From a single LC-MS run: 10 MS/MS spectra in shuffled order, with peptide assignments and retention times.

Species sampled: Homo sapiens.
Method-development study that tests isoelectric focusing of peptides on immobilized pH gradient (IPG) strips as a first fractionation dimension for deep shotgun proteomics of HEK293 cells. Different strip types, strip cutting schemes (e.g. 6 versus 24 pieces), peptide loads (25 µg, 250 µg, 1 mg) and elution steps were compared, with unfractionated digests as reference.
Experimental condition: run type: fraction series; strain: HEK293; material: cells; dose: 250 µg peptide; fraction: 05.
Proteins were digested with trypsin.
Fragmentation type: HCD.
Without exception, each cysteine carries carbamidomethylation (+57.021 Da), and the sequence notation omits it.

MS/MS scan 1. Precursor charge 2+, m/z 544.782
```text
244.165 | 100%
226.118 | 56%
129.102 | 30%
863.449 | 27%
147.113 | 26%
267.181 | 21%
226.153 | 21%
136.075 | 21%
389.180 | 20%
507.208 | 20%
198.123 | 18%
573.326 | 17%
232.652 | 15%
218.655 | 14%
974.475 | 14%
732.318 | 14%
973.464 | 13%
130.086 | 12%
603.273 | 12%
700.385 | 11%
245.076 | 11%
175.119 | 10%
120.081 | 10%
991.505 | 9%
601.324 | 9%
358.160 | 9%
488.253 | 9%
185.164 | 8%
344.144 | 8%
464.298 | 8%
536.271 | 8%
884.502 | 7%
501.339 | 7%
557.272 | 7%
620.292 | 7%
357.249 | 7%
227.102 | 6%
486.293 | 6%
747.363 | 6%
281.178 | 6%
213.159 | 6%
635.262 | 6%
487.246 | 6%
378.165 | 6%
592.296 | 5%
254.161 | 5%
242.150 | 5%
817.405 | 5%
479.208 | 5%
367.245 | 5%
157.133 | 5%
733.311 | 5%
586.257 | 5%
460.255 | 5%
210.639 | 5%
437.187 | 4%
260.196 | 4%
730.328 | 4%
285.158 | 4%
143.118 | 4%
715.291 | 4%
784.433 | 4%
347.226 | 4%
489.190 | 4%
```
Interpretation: PQYVDQ[+0.9840]IPK
Confidence: high
Labelled peaks: y1-H2O 129.102 | y1-NH3 130.086 | immonium Y 136.075 | y1 147.113 | a2 198.123 | b2 226.118 | y2-H2O 226.153 | y2 244.165 | internal DQ[+0.9840] 245.076 | internal VDQ[+0.9840] 344.144 | y3 357.249 | internal DQ[+0.9840]I 358.160 | internal YVD 378.165 | b3 389.180 | a4 460.255 | y4 486.293 | b4 488.253 | internal YVDQ[+0.9840] 507.208 | precursor-NH3 2+ 536.271 | b5 603.273 | y6 700.385 | b6-NH3 715.291 | b6 732.318 | y7 863.449 | y8-NH3 974.475 | y8 991.505
Eluted at 74.0 min

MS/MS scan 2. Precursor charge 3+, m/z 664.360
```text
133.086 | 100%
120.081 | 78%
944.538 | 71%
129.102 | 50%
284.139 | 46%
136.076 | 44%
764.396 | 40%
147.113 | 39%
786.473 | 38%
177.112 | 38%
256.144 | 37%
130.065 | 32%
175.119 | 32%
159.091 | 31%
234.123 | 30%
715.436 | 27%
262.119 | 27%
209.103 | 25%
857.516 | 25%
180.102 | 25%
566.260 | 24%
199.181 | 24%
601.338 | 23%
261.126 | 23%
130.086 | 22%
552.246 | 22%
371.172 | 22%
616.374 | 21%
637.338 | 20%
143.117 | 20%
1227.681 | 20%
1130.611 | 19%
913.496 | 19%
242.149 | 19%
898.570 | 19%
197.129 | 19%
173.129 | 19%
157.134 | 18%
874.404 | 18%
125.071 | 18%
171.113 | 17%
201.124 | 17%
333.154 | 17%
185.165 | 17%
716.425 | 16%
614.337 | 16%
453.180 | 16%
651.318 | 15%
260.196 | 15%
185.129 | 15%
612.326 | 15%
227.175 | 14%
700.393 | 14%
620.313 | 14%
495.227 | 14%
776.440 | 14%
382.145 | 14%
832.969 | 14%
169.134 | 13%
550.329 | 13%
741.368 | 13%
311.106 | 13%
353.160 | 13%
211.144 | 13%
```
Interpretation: IM[+15.9949]YAAVVPWSAAVEQLVK
Confidence: high
Labelled peaks: y1-H2O 129.102 | y1-NH3 130.086 | immonium Y 136.076 | y1 147.113 | immonium W 159.091 | b2-CH4SO 197.129 | internal AAV 242.149 | b2 261.126 | internal PWS-H2O 353.160 | internal PWS 371.172 | internal M[+15.9949]YA 382.145 | internal M[+15.9949]YAA 453.180 | b4 495.227 | b5 566.260 | b6-CH4SO 601.338 | y11 2+ 614.337 | y5 616.374 | y6 715.436 | b7 764.396 | y7 786.473 | y8 857.516 | y9 944.538 | y10 1130.611 | y11 1227.681
Eluted at 197.2 min

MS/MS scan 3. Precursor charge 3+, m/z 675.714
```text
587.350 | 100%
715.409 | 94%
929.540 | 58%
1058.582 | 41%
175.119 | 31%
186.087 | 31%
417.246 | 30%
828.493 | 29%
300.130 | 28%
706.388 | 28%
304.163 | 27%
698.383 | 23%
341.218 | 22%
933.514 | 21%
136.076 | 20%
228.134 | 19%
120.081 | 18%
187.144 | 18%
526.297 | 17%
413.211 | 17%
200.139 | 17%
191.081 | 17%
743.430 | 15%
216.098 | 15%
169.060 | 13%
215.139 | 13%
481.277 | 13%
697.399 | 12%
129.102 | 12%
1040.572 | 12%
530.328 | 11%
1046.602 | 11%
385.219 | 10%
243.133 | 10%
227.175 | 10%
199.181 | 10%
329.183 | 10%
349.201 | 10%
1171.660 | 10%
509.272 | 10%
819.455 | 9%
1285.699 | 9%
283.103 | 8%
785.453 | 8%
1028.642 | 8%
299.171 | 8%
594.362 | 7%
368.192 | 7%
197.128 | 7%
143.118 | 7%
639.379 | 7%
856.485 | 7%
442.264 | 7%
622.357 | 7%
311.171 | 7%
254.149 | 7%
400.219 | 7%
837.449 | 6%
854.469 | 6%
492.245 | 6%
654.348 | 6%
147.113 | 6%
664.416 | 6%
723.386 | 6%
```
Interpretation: GQNLLLTNLQ[+0.9840]TIQGILER
Confidence: high
Labelled peaks: b2-NH3 169.060 | y1 175.119 | b2 186.087 | internal LT-CO 187.144 | internal LT-H2O 197.128 | internal LL-CO 199.181 | internal NL-CO 200.139 | internal LT 215.139 | internal TN 216.098 | internal LL 227.175 | internal NL 228.134 | internal LQ[+0.9840] 243.133 | b3-NH3 283.103 | internal IQG 299.171 | b3 300.130 | y2 304.163 | internal LTN-H2O 311.171 | internal LTN 329.183 | internal NLL 341.218 | y6-H2O 2+ 349.201 | a4 385.219 | y3-NH3 400.219 | b4 413.211 | y3 417.246 | internal LLTN 442.264 | b5-NH3 509.272 | b5 526.297 | y4 530.328 | y5 587.350 | b6-NH3 622.357 | b6 639.379 | y6-H2O 697.399 | y6-NH3 698.383 | y6 715.409 | y7 828.493 | b8-NH3 837.449 | b8 854.469 | y8 929.540 | y9-H2O 1040.572 | y9 1058.582 | y10 1171.660 | y11 1285.699
Eluted at 207.1 min

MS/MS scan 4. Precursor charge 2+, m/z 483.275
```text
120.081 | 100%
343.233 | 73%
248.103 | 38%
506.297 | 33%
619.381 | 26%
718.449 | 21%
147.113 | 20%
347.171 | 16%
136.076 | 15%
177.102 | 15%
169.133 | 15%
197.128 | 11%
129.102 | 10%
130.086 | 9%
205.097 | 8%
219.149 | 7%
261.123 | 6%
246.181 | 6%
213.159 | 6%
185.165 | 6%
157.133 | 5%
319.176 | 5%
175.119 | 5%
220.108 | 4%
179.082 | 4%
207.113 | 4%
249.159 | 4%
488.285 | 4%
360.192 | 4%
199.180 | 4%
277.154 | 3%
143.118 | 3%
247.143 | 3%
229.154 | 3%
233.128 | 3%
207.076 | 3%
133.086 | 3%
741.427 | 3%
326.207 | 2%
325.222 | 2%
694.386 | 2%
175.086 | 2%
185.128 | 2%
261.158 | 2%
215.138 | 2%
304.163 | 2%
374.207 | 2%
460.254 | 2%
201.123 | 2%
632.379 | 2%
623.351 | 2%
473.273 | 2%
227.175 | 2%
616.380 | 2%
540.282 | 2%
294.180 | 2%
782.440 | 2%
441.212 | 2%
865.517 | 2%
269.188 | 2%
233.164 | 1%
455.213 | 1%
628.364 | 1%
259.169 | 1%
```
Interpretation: [+43.0058]-GFVLYPVK
Confidence: high
Labelled peaks: immonium F 120.081 | y1-H2O 129.102 | y1-NH3 130.086 | immonium Y 136.076 | y1 147.113 | internal PV-CO 169.133 | internal VL-CO 185.165 | internal PV 197.128 | internal VL 213.159 | internal FV-CO 219.149 | a2 220.108 | y2-NH3 229.154 | internal YP-CO 233.128 | y2 246.181 | internal FV 247.143 | b2 248.103 | internal LY-CO 249.159 | internal YP 261.123 | internal LY 277.154 | a3 319.176 | y3-H2O 325.222 | y3-NH3 326.207 | y3 343.233 | b3 347.171 | internal YPV 360.192 | internal LYP 374.207 | b4 460.254 | internal VLYP 473.273 | y4-H2O 488.285 | y4 506.297 | y5 619.381 | y6 718.449 | y7 865.517
Eluted at 145.8 min

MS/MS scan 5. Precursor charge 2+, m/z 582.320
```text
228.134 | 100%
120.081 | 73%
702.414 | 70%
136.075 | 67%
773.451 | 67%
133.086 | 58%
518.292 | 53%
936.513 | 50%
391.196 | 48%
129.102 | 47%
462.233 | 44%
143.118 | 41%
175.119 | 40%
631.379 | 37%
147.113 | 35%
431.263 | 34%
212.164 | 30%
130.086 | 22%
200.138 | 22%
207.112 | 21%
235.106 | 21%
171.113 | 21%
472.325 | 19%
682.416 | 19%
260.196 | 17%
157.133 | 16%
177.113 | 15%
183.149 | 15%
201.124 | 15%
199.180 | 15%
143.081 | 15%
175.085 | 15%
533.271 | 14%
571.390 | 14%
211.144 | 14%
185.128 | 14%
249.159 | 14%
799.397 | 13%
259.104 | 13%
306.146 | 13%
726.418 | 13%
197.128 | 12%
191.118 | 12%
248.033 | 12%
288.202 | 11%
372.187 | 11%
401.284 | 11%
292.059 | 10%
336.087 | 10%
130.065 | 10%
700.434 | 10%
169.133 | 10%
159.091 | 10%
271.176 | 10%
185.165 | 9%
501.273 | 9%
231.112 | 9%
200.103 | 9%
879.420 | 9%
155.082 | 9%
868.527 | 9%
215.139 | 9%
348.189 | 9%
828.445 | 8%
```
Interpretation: [+43.0058]-AIYAALSGNLK
Confidence: high
Labelled peaks: y1-H2O 129.102 | y1-NH3 130.086 | immonium Y 136.075 | internal AA 143.081 | y1 147.113 | internal AL-CO 157.133 | internal AL 185.128 | a2 200.138 | internal LS 201.124 | internal YA-CO 207.112 | b2 228.134 | internal YA 235.106 | internal SGN 259.104 | y2 260.196 | internal YAA 306.146 | internal IYA 348.189 | internal LSGN 372.187 | b3 391.196 | y4 431.263 | b4 462.233 | y5 518.292 | b5 533.271 | y6 631.379 | y7 702.414 | y8 773.451 | y9 936.513
Eluted at 177.6 min

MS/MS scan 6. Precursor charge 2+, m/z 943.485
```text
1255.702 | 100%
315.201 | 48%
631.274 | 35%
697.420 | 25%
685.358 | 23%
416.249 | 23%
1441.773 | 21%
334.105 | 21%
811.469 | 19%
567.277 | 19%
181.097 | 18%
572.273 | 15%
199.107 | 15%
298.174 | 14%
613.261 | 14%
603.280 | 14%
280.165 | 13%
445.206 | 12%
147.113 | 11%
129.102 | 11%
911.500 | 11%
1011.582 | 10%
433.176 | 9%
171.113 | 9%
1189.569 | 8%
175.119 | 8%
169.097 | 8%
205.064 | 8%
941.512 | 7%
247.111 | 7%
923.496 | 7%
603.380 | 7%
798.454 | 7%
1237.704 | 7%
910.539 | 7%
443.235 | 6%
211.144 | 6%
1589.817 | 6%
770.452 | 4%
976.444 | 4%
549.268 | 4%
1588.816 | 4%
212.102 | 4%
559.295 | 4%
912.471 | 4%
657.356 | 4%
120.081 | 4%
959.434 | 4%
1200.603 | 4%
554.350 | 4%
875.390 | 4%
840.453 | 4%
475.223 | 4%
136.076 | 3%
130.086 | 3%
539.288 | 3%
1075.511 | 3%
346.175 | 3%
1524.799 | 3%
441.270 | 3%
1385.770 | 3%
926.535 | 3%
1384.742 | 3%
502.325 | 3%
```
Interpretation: PTVM[+15.9949]GEPFTVNPALTPAK
Confidence: high
Labelled peaks: immonium F 120.081 | y1-H2O 129.102 | y1-NH3 130.086 | y1 147.113 | internal PA 169.097 | a2 171.113 | b2-H2O 181.097 | b2 199.107 | internal M[+15.9949]G 205.064 | internal NP 212.102 | internal VM[+15.9949] 247.111 | b3-H2O 280.165 | b3 298.174 | y3 315.201 | internal M[+15.9949]GE 334.105 | internal PFT 346.175 | y4 416.249 | internal VM[+15.9949]GE 433.176 | b4 445.206 | b6-CH4SO 567.277 | a6 603.280 | b6-H2O 613.261 | b6 631.274 | y7 697.420 | y8 811.469 | b8 875.390 | y9 910.539 | b9 976.444 | y10 1011.582 | b10 1075.511 | y12-H2O 1237.704 | y12 1255.702 | y13 1384.742 | y14 1441.773 | y15-CH4SO 1524.799 | y15 1588.816 | y15 M+1 1589.817
Eluted at 120.0 min

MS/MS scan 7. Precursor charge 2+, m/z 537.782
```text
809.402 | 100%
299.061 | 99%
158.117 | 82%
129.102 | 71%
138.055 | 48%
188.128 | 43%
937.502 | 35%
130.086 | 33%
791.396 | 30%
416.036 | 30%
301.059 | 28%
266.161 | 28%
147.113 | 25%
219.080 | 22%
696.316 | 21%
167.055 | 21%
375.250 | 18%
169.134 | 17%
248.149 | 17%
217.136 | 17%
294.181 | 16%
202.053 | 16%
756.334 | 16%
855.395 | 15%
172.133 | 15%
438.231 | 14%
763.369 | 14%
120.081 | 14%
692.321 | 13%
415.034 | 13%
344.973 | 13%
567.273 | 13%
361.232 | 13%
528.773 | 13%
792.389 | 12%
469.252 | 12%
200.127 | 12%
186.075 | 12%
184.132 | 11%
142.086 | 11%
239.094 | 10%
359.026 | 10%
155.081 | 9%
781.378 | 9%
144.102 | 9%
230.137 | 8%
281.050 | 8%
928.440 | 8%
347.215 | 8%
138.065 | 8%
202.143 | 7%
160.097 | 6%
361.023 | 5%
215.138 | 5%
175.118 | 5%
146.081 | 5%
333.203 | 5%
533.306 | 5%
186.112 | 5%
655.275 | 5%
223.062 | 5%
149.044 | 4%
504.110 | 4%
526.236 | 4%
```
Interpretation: HKLEEGSFK
Confidence: high
Labelled peaks: immonium F 120.081 | y1-H2O 129.102 | y1-NH3 130.086 | y1 147.113 | b2-H2O 248.149 | b2 266.161 | y2 294.181 | b3-H2O 361.232 | y4 438.231 | y8 2+ 469.252 | precursor-H2O 2+ 528.773 | y5 567.273 | y6 696.316 | b7-H2O 763.369 | b7 781.378 | y7-H2O 791.396 | y7 809.402 | b8 928.440 | y8 937.502
Eluted at 30.2 min

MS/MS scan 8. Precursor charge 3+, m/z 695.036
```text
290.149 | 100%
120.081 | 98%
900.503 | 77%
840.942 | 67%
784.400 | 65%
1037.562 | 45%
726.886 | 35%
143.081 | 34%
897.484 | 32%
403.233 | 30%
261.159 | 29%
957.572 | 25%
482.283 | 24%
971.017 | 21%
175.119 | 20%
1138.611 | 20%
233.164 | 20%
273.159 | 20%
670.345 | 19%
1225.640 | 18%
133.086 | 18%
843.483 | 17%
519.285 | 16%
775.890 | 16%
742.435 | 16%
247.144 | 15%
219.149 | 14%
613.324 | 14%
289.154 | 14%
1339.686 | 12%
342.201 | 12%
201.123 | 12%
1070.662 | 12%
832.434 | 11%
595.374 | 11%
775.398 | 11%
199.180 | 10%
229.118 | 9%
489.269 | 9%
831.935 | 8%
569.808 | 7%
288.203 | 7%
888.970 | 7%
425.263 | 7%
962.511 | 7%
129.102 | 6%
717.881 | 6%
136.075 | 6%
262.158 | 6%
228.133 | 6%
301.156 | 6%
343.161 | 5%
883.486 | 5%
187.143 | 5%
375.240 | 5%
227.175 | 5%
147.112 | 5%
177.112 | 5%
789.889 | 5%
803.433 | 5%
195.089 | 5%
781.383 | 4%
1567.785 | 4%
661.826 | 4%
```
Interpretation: [+43.0058]-VFLIDLNSTHGTFLGHIR
Confidence: high
Labelled peaks: immonium F 120.081 | b1 143.081 | y1 175.119 | internal HG 195.089 | internal LI-CO 199.180 | internal ID-CO 201.123 | internal LI 227.175 | internal LN 228.133 | internal ID 229.118 | internal FL-CO 233.164 | internal FL 261.159 | y2 288.203 | b2 290.149 | internal LID 342.201 | internal DLN 343.161 | a3 375.240 | b3 403.233 | y3 425.263 | y4 482.283 | internal FLID 489.269 | y9 2+ 519.285 | y10 2+ 569.808 | y11 2+ 613.324 | y12-NH3 2+ 661.826 | y12 2+ 670.345 | y13-H2O 2+ 717.881 | y13 2+ 726.886 | y6 742.435 | y14-H2O 2+ 775.398 | y14-NH3 2+ 775.890 | y14 2+ 784.400 | y15-H2O 2+ 831.935 | y15-NH3 2+ 832.434 | y15 2+ 840.942 | y7 843.483 | y16-NH3 2+ 888.970 | y16 2+ 897.484 | y8 900.503 | y17-NH3 2+ 962.511 | y17 2+ 971.017 | y9 1037.562 | y10 1138.611 | y11 1225.640 | y12 1339.686 | y14 1567.785
Eluted at 194.0 min

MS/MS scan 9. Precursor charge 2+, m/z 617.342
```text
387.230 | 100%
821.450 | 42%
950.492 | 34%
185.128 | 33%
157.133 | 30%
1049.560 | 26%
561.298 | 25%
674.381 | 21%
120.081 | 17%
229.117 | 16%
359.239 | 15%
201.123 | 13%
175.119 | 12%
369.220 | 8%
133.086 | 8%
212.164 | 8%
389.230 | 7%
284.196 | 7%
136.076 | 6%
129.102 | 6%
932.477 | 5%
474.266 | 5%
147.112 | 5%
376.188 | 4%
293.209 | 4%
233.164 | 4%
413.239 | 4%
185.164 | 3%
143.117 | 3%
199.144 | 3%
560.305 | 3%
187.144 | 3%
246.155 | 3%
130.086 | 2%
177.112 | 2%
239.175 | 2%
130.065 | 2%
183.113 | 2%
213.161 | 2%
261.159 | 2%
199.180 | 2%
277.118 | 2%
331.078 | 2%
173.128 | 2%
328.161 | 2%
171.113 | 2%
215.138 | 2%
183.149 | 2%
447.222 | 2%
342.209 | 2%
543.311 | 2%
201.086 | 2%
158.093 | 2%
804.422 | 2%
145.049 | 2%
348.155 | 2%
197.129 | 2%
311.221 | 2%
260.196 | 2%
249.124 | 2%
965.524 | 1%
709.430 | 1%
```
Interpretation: AIVEFLSN[+0.9840]LAR
Confidence: high
Labelled peaks: immonium F 120.081 | a2 157.133 | y1-NH3 158.093 | internal LS-CO 173.128 | y1 175.119 | internal LS-H2O 183.113 | b2 185.128 | internal IV-CO 185.164 | internal LS 201.123 | internal IV 213.161 | internal VE 229.117 | internal FL-CO 233.164 | y2 246.155 | internal EF-CO 249.124 | internal FL 261.159 | internal EF 277.118 | b3 284.196 | y3-NH3 342.209 | y3 359.239 | internal VEF 376.188 | b4 413.239 | y4 474.266 | b5 560.305 | y5 561.298 | y6 674.381 | y7-NH3 804.422 | y7 821.450 | y8-H2O 932.477 | y8 950.492 | y9 1049.560
Eluted at 176.6 min

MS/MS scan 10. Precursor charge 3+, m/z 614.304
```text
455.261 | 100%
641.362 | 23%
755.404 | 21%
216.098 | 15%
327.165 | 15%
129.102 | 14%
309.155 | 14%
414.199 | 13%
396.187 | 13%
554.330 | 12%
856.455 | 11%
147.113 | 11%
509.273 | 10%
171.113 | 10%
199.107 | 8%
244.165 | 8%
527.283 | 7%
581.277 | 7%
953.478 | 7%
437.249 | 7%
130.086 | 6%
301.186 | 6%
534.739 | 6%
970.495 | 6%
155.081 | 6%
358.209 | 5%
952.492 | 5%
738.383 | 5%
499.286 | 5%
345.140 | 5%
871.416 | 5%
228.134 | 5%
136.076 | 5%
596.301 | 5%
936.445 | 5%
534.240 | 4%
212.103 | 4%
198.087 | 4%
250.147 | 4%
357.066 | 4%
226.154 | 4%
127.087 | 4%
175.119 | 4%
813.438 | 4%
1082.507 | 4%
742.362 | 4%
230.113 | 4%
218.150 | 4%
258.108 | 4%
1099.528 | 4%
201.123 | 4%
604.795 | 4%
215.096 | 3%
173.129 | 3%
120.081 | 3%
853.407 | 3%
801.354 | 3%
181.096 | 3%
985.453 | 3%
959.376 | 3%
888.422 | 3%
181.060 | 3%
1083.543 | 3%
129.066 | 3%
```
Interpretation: PTQSISQENTNSVPGGPK
Confidence: high
Labelled peaks: internal PG-CO 127.087 | y1-H2O 129.102 | y1-NH3 130.086 | y1 147.113 | internal PG 155.081 | a2 171.113 | internal SI-CO 173.129 | b2-H2O 181.096 | internal QS-H2O 198.087 | b2 199.107 | internal SI 201.123 | internal PGG 212.103 | internal QS 216.098 | y2-H2O 226.154 | y5 2+ 228.134 | internal TQ 230.113 | y2 244.165 | internal QE 258.108 | y3 301.186 | b3-H2O 309.155 | b3 327.165 | internal SQE 345.140 | y4 358.209 | b4-H2O 396.187 | b4 414.199 | y5 455.261 | a5 499.286 | b5-H2O 509.273 | b5 527.283 | y6 554.330 | b6-H2O 596.301 | y7 641.362 | y8-NH3 738.383 | b7 742.362 | y8 755.404 | b8-H2O 853.407 | y9 856.455 | b8 871.416 | y10-H2O 952.492 | y10-NH3 953.478 | y10 970.495 | b9 985.453 | y11-NH3 1082.507 | y11 1099.528
Eluted at 53.0 min